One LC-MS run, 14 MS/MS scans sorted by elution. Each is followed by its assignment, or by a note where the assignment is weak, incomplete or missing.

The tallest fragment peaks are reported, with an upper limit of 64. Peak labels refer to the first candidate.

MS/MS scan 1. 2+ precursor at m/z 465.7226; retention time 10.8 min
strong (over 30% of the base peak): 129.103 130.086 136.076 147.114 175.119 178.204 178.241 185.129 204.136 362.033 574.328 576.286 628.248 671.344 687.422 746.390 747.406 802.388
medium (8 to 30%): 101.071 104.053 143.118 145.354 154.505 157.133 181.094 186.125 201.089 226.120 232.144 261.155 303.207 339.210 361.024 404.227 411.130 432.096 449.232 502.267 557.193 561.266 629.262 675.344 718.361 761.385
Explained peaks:
ion	m/z
y1	147.114
y2	204.136
y3	303.207
y6	574.328
y7	671.344
y8	802.388
b7	628.248
y1-H2O	129.103
y1-NH3	130.086
y2-H2O	186.125
a2	101.071
Imm-M	104.053
Proposed peptide: GAMD(-h2o)AEAVGK
Assignment confidence: 90%

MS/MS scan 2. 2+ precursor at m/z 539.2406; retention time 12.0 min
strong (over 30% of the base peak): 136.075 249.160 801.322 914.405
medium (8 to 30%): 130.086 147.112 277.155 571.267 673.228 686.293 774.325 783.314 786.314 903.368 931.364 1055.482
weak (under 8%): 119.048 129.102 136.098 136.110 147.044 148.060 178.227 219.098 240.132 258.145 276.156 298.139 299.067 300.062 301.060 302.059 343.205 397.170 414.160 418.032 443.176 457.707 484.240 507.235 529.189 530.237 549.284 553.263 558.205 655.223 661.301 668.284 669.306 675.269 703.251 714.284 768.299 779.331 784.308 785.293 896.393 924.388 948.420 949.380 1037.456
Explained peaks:
ion	m/z
y1	147.112
y2	276.156
y5	549.284
y6	686.293
y7	801.322
y8	914.405
y8++	457.707
b2	277.155
b4	529.189
b6	703.251
b8	931.364
y1-H2O	129.102
y1-NH3	130.086
y2-H2O	258.145
y6-H2O	668.284
y7-H2O	783.314
y8-H2O	896.393
b7-H2O	784.308
a2	249.160
a8	903.368
p-H2O++	530.237
Imm-Y	136.075
Proposed peptide: YLDDSSVEK with a sodium ion in place of a proton (+21.982 Da) (unlocalised)
Assignment confidence: 90%

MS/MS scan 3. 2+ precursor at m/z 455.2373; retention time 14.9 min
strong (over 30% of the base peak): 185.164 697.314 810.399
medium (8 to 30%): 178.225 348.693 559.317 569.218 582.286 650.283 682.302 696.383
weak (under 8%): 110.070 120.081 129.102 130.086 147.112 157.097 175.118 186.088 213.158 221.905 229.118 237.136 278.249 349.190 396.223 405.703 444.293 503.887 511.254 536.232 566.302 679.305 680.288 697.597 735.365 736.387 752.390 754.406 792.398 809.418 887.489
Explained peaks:
ion	m/z
y1	147.112
y4	511.254
y5	582.286
y6	697.314
y7	810.399
y7++	405.703
b2	213.158
b5	536.232
b6	650.283
y1-H2O	129.102
y1-NH3	130.086
y6-H2O	679.305
y6-NH3	680.288
y7-H2O	792.398
a2	185.164
internal ID	229.118
Proposed peptide: VIDADNLK with a sodium ion in place of a proton (+21.982 Da) (unlocalised)
Assignment confidence: 90%

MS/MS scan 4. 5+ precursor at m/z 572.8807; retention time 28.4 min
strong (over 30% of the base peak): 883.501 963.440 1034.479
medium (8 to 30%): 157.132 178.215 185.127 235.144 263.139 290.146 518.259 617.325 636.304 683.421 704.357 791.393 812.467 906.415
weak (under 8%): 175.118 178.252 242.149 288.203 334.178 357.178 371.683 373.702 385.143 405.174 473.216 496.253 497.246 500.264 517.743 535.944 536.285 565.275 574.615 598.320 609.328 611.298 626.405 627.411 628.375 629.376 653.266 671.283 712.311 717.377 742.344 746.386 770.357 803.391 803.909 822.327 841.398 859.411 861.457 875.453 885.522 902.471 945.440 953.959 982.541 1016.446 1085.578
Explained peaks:
ion	m/z
y1	175.118
y4	496.253
y5	609.328
y6	746.386
y6++	373.702
y7	875.453
y9	1085.578
y14+++	535.944
y17++	953.959
y17+++	636.304
b6	671.283
b7	770.357
b8	841.398
y10-H2O++	598.320
y12-H2O++	717.377
y17-NH3++	945.440
b6-H2O	653.266
b10-H2O++	497.246
Proposed peptide: VMTHDSVALGEDGPTHQPIEHLASYR
Assignment confidence: 90%

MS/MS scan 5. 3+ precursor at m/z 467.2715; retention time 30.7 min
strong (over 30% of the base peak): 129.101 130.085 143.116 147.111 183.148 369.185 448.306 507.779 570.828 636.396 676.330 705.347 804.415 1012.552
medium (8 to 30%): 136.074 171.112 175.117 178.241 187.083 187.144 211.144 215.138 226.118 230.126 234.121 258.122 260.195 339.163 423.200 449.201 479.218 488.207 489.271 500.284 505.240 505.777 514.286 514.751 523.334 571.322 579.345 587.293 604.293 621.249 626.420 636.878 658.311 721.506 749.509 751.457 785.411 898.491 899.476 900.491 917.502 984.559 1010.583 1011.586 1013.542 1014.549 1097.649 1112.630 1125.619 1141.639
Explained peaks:
ion	m/z
y1	147.111
y4	489.271
y6	705.347
y7	804.415
y8	917.502
y9	1014.549
y9++	507.779
b2	171.112
y1-H2O	129.101
y1-NH3	130.085
a2	143.116
Proposed peptide: GLITPIVTDADRK picked at isotope +1
Assignment confidence: 99%

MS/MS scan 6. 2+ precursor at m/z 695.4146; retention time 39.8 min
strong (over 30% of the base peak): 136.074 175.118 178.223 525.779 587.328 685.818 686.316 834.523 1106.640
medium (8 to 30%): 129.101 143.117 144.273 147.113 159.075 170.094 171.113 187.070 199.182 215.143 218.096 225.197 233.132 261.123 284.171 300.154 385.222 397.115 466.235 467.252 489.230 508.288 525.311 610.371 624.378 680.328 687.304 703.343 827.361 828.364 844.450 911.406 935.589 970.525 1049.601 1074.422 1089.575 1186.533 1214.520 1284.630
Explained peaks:
ion	m/z
y1	147.113
y2	284.171
y4	525.311
y5	624.378
y7	834.523
y9	1049.601
y11++	610.371
b2	171.113
b11	1106.640
y1-H2O	129.101
y4-NH3	508.288
a2	143.117
Proposed peptide: GLIGNTPLVQLHK
Assignment confidence: 99%

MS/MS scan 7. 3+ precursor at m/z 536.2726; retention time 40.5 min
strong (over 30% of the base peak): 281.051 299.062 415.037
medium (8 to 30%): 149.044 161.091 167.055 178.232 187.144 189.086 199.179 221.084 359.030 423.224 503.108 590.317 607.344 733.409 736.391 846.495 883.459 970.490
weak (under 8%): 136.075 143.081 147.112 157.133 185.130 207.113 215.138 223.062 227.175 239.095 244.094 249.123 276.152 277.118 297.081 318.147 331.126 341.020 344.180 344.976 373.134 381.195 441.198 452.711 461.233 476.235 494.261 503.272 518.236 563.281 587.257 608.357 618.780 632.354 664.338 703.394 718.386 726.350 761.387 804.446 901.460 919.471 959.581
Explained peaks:
ion	m/z
y1	147.112
y5	590.317
y6	703.394
y7	804.446
y8	919.471
b2	215.138
b3	344.180
b5	587.257
y8-H2O	901.460
b4-H2O	441.198
a2	187.144
Proposed peptide: TLEDQVDTLSDQIK picked at isotope +2
Assignment confidence: 90%

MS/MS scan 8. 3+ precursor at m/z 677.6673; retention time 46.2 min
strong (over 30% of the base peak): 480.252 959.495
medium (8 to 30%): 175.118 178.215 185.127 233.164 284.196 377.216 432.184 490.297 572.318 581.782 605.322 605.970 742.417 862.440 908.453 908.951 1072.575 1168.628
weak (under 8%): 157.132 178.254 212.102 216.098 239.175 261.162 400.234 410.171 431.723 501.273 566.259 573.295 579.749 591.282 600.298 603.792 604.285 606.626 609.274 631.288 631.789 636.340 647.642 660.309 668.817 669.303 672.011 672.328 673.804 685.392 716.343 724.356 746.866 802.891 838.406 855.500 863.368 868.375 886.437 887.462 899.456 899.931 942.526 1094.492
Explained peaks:
ion	m/z
y1	175.118
y3	400.234
y4	501.273
y5	572.318
y6	685.392
y7	742.417
y8	855.500
y9	942.526
y11	1168.628
y15++	802.891
y17++	908.453
y17+++	605.970
b2	216.098
b8	863.368
y17-H2O++	899.456
y17-NH3++	899.931
b4-NH3	410.171
internal IGL	284.196
y17++ iso1	908.951
Proposed peptide: TNPNIGLDPESLGLATPQR, carrying a calcium ion in place of two protons (+37.947 Da) at an undetermined site
Assignment confidence: 90%

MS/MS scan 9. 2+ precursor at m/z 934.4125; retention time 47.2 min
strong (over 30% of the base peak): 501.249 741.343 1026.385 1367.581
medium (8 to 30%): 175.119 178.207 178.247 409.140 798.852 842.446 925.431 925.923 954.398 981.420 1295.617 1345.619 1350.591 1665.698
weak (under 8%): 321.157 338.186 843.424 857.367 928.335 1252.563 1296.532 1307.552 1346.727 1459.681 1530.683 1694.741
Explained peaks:
ion	m/z
y1	175.119
y2	338.186
y3	501.249
y6	842.446
y11	1345.619
y12	1459.681
b4	409.140
b10	1026.385
b12	1252.563
b13	1367.581
y2-NH3	321.157
Proposed peptide: AAEDNPGYADLIDYYR with a sodium ion in place of a proton (+21.982 Da) (unlocalised)
Assignment confidence: 40%

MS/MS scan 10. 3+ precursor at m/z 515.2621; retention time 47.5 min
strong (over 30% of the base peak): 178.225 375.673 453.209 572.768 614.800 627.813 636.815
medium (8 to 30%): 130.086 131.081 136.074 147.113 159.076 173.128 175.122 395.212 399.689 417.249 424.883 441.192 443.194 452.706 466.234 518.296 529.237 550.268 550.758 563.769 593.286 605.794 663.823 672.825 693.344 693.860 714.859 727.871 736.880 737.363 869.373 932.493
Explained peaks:
ion	m/z
y1	147.113
y5	417.249
y6	518.296
y12++	636.815
y13++	693.344
y14++	736.880
b2	159.076
y1-NH3	130.086
y12-H2O++	627.813
y14-H2O++	727.871
a2	131.081
Imm-Y	136.074
Proposed peptide: ASIPTIEYLTAAGAK plus a calcium ion in place of two protons (+37.947 Da), site not determined
Assignment confidence: 40%

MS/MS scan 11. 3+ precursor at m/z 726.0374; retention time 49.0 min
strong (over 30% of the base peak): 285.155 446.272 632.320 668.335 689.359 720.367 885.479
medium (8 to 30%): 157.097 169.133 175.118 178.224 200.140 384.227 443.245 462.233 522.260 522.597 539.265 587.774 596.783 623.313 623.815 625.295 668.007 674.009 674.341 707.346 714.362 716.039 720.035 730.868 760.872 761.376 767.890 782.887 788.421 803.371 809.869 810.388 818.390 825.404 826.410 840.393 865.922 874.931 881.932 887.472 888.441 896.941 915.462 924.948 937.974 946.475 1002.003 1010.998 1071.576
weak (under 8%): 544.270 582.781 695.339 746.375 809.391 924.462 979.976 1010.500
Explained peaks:
ion	m/z
y1	175.118
y4	446.272
y7	689.359
y8	788.421
y9	885.479
y9++	443.245
y11	1071.576
y17++	840.393
y18++	896.941
y19++	946.475
y20++	1010.500
y20+++	674.009
b2	157.097
b3	285.155
b4	384.227
y5-NH3	544.270
y18-NH3++	888.441
y19-NH3++	937.974
y20-NH3++	1002.003
p-H2O+++	720.035
p-NH3+++	720.367
y20+++ iso1	674.341
y20++ iso1	1010.998
Proposed peptide: GVQVLDTGSPISVPVGADTLGR with a calcium ion in place of two protons (+37.947 Da); the site is not settled
Assignment confidence: 40%

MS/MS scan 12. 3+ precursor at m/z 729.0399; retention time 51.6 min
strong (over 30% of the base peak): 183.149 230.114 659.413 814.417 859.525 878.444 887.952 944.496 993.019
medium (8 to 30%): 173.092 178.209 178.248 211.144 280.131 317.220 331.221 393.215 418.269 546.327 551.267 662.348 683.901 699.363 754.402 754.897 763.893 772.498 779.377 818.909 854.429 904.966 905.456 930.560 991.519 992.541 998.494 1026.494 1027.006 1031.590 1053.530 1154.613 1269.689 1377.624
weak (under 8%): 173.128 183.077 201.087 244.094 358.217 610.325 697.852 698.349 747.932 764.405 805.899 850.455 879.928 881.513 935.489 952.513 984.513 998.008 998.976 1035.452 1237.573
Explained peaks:
ion	m/z
y3	317.220
y4	418.269
y5	546.327
y6	659.413
y7	772.498
y8	859.525
y9	930.560
y13++	699.363
y14++	763.893
y15++	814.417
y16++	887.952
y17++	944.496
y18++	993.019
y18+++	662.348
b2	201.087
y15-NH3++	805.899
y17-H2O++	935.489
y18-NH3++	984.513
b2-H2O	183.077
b3-H2O	280.131
b4-H2O	393.215
b9-H2O	1035.452
a2	173.092
internal PL-CO	183.149
internal PL	211.144
internal QT	230.114
internal PLF	358.217
Proposed peptide: EAPLFTEQDTTASILQTGIK, carrying a sodium ion in place of a proton (+21.982 Da) at an undetermined site
Assignment confidence: 90%

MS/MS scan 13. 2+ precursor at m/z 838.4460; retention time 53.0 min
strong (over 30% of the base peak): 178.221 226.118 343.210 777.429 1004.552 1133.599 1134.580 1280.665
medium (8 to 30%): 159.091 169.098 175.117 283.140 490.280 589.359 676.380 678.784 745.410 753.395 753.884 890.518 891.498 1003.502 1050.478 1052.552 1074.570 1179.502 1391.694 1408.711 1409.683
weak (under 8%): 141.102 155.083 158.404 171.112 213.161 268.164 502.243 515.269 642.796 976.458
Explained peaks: no ion series assigned
Proposed peptide: unassigned

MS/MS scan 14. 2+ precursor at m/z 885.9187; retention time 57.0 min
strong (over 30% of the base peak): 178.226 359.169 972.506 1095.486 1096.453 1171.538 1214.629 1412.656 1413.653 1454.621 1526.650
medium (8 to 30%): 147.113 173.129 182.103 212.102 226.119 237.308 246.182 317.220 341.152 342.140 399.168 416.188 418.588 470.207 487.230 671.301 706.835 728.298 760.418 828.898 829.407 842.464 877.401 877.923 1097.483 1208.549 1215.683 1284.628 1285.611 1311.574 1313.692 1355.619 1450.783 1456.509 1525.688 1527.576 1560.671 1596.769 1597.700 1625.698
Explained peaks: no ion series assigned
Proposed peptide: unknown

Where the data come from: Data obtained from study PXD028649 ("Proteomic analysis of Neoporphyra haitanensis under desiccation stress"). Derived from Pyropia haitanensis. Enzyme used for proteolysis: trypsin. Tandem mass spectra were obtained on Orbitrap Fusion Lumos by means of HCD fragmentation.